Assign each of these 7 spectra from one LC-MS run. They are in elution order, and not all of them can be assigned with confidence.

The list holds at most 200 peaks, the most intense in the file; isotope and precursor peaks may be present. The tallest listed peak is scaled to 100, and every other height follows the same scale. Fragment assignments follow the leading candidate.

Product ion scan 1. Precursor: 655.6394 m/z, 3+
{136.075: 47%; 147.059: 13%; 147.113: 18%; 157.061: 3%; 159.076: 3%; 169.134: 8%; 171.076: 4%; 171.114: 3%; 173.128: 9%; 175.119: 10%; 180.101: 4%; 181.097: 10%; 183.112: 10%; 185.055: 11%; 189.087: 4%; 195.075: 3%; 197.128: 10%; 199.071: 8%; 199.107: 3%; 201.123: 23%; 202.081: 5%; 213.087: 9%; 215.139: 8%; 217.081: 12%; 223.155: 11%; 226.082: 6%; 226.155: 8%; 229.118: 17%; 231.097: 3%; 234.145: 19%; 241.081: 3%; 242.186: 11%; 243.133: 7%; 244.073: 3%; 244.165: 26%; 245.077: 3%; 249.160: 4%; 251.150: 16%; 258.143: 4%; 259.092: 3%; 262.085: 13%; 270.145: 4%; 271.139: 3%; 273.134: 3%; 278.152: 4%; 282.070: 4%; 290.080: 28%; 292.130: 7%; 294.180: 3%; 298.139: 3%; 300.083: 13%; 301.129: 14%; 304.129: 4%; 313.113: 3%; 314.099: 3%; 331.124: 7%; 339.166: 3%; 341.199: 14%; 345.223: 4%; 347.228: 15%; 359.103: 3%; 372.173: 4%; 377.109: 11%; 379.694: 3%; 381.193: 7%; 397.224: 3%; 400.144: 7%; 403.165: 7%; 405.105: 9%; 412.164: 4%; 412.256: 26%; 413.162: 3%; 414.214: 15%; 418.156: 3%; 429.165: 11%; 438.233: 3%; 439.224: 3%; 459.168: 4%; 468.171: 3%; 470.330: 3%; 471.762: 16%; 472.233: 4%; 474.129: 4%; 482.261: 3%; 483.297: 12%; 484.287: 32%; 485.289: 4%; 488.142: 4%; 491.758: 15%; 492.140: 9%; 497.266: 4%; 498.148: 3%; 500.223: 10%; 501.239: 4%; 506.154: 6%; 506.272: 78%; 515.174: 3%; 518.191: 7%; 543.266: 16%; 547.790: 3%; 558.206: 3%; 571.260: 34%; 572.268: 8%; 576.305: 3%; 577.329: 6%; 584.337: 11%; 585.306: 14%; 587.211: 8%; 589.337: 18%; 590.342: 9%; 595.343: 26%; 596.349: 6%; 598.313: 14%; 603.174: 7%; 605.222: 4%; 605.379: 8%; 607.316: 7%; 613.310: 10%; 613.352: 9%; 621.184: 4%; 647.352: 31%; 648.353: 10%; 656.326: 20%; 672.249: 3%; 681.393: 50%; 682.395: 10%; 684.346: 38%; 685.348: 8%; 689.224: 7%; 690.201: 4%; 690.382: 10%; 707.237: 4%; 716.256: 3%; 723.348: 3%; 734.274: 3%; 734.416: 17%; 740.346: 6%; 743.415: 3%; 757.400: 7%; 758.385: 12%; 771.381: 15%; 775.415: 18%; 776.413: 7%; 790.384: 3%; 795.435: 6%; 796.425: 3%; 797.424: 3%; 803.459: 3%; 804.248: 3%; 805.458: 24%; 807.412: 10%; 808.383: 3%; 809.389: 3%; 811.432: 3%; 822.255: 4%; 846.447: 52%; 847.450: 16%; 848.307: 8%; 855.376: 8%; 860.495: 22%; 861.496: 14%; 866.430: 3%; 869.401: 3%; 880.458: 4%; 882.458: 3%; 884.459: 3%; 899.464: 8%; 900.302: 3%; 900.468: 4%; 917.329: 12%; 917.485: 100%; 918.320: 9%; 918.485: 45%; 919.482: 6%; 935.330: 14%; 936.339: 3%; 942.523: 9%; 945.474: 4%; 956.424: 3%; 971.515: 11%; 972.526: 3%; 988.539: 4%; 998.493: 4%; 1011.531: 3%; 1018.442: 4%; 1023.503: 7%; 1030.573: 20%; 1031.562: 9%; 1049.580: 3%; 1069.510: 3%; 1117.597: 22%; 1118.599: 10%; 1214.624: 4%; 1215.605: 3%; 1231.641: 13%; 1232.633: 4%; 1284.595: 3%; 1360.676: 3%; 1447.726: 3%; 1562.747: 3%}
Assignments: 917.485 y8; 846.447 y7; 136.075 Y immonium; 918.485 y8 13C; 484.287 y4; 647.352 y5; 201.123 a2; 1117.597 y10; 1030.573 y9; 234.145 y2; 775.415 y6; 147.113 y1; 229.118 b2; 847.450 y7 13C; 414.214 internal YHI; 347.228 y3; 1231.641 y11; 917.329 b8-H2O; 758.385 y6-NH3; 377.109 internal C[+71.0371]DS; 500.223 internal AQYH; 1118.599 y10 13C; 648.353 y5 13C; 492.140 internal DC[+71.0371]DS; 405.105 internal DC[+71.0371]D; 918.320 b8-NH3; 848.307 b7; 587.211 b5-H2O; 403.165 b3; 607.316 y11-H2O²⁺; 757.400 y6-H2O; 331.124 internal SEN; 518.191 b4; 776.413 y6 13C; 919.482 y8 13C2; 506.154 internal C[+71.0371]DSE; 485.289 y4 13C; 605.222 b5; 1214.624 y11-NH3; 271.139 internal AAQ; 359.103 internal C[+71.0371]DS-H2O; 379.694 y6-NH3²⁺; 1447.726 y13; 716.256 b6-H2O; 313.113 internal SEN-H2O; 1562.747 y14; 418.156 internal SENS; 1360.676 y12
Best hit: IDC[+71.0371]DSENSIAAQYHISK
How sure: 0.90
Calculated mass: 1963.8946 Da | Precursor error: +0.9 ppm | Share of listed intensity explained: 36% | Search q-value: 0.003

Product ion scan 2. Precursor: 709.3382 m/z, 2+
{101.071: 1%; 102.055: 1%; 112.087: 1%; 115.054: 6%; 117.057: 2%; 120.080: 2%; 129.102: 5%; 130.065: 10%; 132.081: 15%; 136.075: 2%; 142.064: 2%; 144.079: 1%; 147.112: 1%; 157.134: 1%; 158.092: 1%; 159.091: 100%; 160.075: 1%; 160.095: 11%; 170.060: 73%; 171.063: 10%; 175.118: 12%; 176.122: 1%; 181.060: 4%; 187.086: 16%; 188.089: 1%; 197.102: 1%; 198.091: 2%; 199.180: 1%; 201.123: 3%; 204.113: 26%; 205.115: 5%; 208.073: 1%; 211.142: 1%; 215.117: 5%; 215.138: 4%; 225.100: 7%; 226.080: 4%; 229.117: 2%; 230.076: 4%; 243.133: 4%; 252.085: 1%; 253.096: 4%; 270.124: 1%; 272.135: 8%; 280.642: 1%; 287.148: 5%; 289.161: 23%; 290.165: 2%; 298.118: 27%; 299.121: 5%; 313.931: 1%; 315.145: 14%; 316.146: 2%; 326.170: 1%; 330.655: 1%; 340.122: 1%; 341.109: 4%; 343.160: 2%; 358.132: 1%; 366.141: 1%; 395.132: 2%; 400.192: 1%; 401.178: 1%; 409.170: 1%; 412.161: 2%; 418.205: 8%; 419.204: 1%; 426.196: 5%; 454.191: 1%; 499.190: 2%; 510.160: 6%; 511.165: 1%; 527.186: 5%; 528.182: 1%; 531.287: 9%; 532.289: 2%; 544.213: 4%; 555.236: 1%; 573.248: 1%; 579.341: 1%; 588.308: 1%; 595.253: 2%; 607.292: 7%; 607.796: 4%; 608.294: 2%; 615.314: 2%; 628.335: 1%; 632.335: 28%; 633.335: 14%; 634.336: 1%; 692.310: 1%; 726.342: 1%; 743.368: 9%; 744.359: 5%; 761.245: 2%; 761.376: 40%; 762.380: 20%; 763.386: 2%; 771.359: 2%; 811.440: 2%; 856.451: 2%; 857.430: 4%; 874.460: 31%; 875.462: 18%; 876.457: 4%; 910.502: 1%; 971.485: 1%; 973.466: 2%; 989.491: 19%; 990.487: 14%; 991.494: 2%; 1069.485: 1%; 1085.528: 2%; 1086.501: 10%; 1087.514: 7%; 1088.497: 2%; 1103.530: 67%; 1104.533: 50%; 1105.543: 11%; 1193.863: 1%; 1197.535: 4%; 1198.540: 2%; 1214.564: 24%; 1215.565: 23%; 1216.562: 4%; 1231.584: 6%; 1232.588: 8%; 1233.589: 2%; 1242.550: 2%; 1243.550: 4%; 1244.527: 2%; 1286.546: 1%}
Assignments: 159.091 W immonium; 1103.530 y9; 1104.533 y9 13C; 761.376 y6; 874.460 y7; 632.335 y5; 298.118 b2-NH3; 1214.564 y10-NH3; 289.161 y2; 1215.565 a10; 762.380 y6 13C; 989.491 y8; 875.462 y7 13C; 633.335 y5 13C; 990.487 y8 13C; 315.145 b2; 175.118 y1; 1105.543 y9 13C2; 160.095 W immonium 13C; 1086.501 y9-NH3; 743.368 y6-H2O; 531.287 y4; 418.205 y3; 272.135 y2-NH3; 1232.588 y10 13C; 607.292 y10-H2O²⁺; 1231.584 y10; 299.121 b2-NH3 13C; 527.186 b4-NH3; 287.148 a2; 1216.562 a10 13C; 230.076 internal NN[+0.9840]; 1243.550 b10; 607.796 y10-H2O²⁺ 13C; 544.213 b4; 215.138 internal TL; 857.430 y7-NH3; 243.133 internal IE; 201.123 internal N[+0.9840]I-CO; 412.161 b3-NH3; 763.386 y6 13C2; 343.160 internal NN[+0.9840]I; 608.294 y10-H2O²⁺ 13C2; 615.314 y5-NH3; 290.165 y2 13C; 229.117 internal N[+0.9840]I; 316.146 b2 13C; 532.289 y4 13C; 1085.528 y9-H2O; 991.494 y8 13C2; 1233.589 y10 13C2; 856.451 y7-H2O; 158.092 y1-NH3; 401.178 y3-NH3; 102.055 E immonium; 400.192 y3-H2O; 358.132 internal QNN[+0.9840]; 112.087 R-NH3 immonium; 971.485 y8-H2O; 101.071 Q immonium; 634.336 y5 13C2; 419.204 y3 13C; 176.122 y1 13C
Best hit: WQNN[+0.9840]IETLENR
How sure: 0.98
Calculated mass: 1416.6634 Da | Precursor error: -1.1 ppm | Share of listed intensity explained: 70% | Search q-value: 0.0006

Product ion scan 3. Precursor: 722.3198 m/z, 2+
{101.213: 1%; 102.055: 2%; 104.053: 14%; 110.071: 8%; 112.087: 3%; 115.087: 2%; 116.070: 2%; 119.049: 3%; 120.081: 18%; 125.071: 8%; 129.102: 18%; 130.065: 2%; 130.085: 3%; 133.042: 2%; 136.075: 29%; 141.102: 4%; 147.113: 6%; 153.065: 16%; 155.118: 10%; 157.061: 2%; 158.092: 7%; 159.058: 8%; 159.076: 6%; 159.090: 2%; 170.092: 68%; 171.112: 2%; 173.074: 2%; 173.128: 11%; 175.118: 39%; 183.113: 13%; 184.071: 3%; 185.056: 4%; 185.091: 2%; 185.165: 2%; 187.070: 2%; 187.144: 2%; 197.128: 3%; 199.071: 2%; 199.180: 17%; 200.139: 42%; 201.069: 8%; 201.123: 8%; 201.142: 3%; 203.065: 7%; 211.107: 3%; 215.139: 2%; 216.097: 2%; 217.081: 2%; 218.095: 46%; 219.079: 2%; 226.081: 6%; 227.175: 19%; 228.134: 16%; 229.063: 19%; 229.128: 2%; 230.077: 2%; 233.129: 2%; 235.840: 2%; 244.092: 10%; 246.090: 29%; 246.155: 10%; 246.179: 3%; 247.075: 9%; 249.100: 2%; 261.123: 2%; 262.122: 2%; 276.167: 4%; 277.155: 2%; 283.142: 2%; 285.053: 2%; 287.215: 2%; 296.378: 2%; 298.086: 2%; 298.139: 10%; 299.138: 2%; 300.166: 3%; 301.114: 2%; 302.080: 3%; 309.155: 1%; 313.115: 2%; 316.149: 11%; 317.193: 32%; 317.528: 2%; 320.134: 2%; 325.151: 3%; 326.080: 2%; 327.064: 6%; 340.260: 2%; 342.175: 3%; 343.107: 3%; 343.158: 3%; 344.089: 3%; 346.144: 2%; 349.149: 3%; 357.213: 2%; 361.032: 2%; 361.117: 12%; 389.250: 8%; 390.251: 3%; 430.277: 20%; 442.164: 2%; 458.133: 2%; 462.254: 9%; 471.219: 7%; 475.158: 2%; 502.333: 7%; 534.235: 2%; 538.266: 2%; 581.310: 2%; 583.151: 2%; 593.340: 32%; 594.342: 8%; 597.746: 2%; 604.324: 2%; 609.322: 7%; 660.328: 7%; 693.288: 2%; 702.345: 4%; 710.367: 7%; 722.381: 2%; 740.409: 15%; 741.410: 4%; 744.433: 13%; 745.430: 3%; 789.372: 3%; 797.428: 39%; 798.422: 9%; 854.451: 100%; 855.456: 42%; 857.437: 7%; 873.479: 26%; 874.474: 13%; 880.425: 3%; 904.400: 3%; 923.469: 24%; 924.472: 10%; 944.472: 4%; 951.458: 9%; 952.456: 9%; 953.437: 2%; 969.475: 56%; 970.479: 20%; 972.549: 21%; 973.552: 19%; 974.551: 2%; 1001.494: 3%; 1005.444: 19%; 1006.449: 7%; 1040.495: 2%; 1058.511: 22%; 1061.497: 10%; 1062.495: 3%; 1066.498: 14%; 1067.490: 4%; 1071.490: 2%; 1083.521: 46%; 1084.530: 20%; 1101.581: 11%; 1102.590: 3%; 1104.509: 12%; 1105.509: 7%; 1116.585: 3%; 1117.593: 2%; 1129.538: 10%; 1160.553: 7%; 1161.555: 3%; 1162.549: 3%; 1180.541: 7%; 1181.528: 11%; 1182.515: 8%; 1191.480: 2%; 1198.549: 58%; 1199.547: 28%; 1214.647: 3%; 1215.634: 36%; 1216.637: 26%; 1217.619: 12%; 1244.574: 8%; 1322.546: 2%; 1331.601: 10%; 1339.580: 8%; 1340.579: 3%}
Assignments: 854.451 y8; 1198.549 y11; 969.475 y9; 1083.521 y10; 218.095 a2; 855.456 y8 13C; 175.118 y1; 797.428 y7; 317.193 y3; 593.340 y5; 136.075 Y immonium; 246.090 b2; 1199.547 y11 13C; 970.479 y9 13C; 430.277 y4; 1084.530 y10 13C; 229.063 b2-NH3; 120.081 F immonium; 740.409 y6; 104.053 M immonium; 1066.498 y10-NH3; 361.117 b3; 1181.528 y11-NH3; 246.155 y2; 952.456 y9-NH3; 247.075 internal MD; 594.342 y5 13C; 158.092 y1-NH3; 1180.541 y11-H2O; 741.410 y6 13C; 300.166 y3-NH3; 343.107 b3-H2O; 344.089 b3-NH3; 112.087 R-NH3 immonium; 230.077 internal DN; 475.158 b4; 277.155 internal YI; 219.079 internal MD-CO; 458.133 b4-NH3; 229.128 y2-NH3
Best hit: NMDNN[+0.9840]GGFYIAAR
How sure: 0.99
Calculated mass: 1442.6249 Da | Precursor error: +0.1 ppm | Share of listed intensity explained: 46% | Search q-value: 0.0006

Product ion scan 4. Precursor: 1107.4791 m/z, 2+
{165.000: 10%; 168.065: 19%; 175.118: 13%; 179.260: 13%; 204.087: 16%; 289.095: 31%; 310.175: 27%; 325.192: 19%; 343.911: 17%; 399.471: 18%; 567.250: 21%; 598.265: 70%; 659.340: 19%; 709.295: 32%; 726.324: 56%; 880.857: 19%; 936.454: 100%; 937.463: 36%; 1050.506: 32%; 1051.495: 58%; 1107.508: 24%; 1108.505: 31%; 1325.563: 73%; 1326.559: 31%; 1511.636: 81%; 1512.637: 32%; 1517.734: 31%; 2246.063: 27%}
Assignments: 936.454 y7; 1511.636 y11; 1325.563 y10; 598.265 y4; 726.324 y5; 937.463 y7 13C; 1512.637 y11 13C; 1050.506 y8; 709.295 y5-NH3; 1326.559 y10 13C; 289.095 internal C[+57.0215]Q; 310.175 y2
Best hit: VSLNC[+57.0215]QWC[+57.0215]DNPLQC[+57.0215]QYK isolated at M+1
How sure: 0.50
Other candidates: VSLN[+0.9840]C[+57.0215]QWC[+57.0215]DNPLQC[+57.0215]QYK (0.30)

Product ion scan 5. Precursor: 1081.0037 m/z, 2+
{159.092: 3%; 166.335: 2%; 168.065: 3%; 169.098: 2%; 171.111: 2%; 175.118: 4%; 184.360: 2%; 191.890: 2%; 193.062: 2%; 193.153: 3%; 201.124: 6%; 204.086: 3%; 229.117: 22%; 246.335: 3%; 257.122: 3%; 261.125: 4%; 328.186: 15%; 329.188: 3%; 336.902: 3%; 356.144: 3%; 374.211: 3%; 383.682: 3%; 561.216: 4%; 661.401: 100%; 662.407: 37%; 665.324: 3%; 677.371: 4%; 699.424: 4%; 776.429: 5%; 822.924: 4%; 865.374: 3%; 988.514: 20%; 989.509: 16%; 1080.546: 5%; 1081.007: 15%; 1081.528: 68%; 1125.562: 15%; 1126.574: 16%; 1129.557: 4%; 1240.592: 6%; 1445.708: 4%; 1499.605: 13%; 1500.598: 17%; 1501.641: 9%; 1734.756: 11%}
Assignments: 661.401 y5; 662.407 y5 13C; 229.117 b2; 988.514 y8; 1500.598 b13 13C; 989.509 y8 13C; 1126.574 y9 13C; 1125.562 y9; 328.186 b3; 1499.605 b13; 201.124 a2; 1240.592 y10; 776.429 y6; 175.118 y1; 329.188 b3 13C
Best hit: VEVVC[+57.0215]EGFDHPDDPYILR isolated at M+1
How sure: 0.90
Calculated mass: 2158.9994 Da | Share of listed intensity explained: 62% | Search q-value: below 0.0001

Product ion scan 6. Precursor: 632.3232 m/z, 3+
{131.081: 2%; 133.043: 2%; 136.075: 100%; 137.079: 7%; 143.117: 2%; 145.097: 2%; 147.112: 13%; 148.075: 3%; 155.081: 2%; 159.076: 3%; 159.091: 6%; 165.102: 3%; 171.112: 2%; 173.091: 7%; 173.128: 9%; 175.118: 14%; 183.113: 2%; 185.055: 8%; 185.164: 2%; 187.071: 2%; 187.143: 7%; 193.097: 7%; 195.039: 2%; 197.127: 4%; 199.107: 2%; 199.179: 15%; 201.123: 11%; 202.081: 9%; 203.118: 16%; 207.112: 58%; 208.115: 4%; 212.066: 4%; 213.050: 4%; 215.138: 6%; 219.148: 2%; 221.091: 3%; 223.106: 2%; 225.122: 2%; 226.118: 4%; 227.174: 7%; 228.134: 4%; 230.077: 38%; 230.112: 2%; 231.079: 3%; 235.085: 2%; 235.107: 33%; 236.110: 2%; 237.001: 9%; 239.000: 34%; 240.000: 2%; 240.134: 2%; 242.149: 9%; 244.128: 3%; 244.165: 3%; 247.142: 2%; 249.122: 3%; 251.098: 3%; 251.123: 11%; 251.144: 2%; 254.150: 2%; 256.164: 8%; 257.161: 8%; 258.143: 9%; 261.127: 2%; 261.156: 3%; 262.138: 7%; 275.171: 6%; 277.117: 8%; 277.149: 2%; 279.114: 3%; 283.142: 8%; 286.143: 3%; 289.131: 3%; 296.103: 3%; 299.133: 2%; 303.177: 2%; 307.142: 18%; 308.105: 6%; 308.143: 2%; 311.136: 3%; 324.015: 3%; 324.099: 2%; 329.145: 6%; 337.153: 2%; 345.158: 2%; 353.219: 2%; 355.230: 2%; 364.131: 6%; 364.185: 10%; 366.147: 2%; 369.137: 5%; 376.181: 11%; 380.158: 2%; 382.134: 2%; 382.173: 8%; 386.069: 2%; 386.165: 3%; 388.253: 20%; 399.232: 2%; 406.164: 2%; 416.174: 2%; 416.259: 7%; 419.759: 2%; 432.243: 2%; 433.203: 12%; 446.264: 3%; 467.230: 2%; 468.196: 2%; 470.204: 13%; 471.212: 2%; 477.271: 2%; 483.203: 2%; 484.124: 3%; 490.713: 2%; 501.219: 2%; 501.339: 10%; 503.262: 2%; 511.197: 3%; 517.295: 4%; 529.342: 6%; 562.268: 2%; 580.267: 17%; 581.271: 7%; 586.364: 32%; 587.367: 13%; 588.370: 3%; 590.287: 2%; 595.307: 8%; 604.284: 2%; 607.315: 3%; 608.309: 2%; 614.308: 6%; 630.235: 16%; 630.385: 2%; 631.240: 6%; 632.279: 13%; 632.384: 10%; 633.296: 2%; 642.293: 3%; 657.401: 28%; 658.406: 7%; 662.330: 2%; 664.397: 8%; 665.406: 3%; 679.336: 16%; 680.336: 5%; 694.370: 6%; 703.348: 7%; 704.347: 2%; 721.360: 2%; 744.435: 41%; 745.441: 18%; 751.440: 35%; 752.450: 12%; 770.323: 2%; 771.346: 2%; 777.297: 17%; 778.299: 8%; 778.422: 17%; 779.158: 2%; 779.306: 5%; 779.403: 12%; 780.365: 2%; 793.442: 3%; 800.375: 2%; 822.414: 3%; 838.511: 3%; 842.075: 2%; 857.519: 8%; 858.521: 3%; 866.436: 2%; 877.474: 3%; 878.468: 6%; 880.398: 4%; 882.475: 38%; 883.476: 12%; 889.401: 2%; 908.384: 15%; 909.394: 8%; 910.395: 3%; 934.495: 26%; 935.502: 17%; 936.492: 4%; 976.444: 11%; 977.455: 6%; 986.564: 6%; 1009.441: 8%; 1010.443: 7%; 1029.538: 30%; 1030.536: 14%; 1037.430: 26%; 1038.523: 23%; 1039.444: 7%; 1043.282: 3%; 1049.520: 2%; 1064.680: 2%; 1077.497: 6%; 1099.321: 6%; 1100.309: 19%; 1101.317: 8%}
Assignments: 744.435 y7; 586.364 y5; 657.401 y6; 1037.430 b8; 745.441 y7 13C; 908.384 b7; 175.118 y1; 587.367 y5 13C; 1009.441 a8; 909.394 b7 13C; 857.519 y8; 416.259 y3; 1010.443 a8 13C; 658.406 y6 13C; 529.342 y4; 986.564 y9; 880.398 a7; 858.521 y8 13C; 588.370 y5 13C2; 910.395 b7 13C2; 303.177 y2; 399.232 y3-NH3
Best hit: MDRTQFEELSAGLLQR isolated at M+1
How sure: 0.99
Calculated mass: 1892.9414 Da | Share of listed intensity explained: 17% | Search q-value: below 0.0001

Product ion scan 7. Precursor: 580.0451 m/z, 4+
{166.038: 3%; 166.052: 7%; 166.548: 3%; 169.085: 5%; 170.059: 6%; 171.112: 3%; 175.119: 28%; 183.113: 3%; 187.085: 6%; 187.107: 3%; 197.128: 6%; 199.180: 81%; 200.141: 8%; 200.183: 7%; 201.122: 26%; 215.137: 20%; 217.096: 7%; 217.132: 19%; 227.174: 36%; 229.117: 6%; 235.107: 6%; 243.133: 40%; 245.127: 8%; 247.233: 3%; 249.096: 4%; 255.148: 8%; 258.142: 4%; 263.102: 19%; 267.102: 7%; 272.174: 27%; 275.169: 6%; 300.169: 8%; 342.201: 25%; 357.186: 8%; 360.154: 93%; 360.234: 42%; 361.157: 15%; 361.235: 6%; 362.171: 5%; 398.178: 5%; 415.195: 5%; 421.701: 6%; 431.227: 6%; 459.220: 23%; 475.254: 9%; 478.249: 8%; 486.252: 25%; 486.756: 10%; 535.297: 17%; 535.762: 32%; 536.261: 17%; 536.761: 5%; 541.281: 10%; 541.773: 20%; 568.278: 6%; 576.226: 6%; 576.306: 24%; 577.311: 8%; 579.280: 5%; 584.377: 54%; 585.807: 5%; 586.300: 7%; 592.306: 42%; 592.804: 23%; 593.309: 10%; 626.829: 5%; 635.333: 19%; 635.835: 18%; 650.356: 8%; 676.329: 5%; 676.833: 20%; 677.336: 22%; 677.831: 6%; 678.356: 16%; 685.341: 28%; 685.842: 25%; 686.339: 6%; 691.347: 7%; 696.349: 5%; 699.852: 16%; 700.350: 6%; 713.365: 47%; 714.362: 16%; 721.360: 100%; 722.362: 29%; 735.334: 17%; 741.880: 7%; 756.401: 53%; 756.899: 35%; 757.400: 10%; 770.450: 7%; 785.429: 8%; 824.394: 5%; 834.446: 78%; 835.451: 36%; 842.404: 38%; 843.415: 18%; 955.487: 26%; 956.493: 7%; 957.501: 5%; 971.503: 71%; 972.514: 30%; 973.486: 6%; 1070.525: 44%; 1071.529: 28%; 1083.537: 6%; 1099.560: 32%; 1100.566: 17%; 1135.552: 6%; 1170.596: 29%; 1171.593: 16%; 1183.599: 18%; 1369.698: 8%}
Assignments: 360.154 internal PFD; 713.365 y6; 1070.525 y9; 592.306 y10²⁺; 360.234 y3; 842.404 y7; 535.762 y9²⁺; 685.341 y11²⁺; 175.119 y1; 1071.529 y9 13C; 955.487 y8; 342.201 internal LDI; 685.842 y11²⁺ 13C; 576.306 y5; 592.804 y10²⁺ 13C; 459.220 internal PFDV; 677.336 y11-NH3²⁺ 13C; 676.833 y11-NH3²⁺; 263.102 b2; 843.415 y7 13C; 1183.599 y10; 536.261 y9²⁺ 13C; 735.334 b6; 361.157 internal PFD 13C; 593.309 y10²⁺ 13C2; 475.254 y4; 1369.698 y11; 577.311 y5 13C; 478.249 y8²⁺; 357.186 y6²⁺; 741.880 y12²⁺; 956.493 y8 13C; 235.107 a2; 421.701 y7²⁺; 686.339 y11²⁺ 13C2; 361.235 y3 13C; 824.394 y7-H2O; 415.195 internal WLD; 696.349 y6-NH3; 362.171 internal FDV; 536.761 y9²⁺ 13C2; 957.501 y8 13C2; 676.329 y11-H2O²⁺
Best hit: FDIPFDVIWLDIEHTDGKR isolated at M+1
How sure: 0.99
Calculated mass: 2315.1586 Da | Share of listed intensity explained: 40% | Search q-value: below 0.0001

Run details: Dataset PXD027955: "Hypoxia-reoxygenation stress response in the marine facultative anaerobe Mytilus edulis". Sample origin: Mytilus edulis. The study tests how isolated mitochondria of the blue mussel respond to acute hypoxia-reoxygenation stress (10 min anoxia then 15 min reoxygenation) compared with normoxic controls. Enriched mitochondrial phosphoproteins were analysed by label-free LC-MS/MS in five biological replicates per condition. The enzyme used for digestion was trypsin. MS/MS acquired on Q Exactive.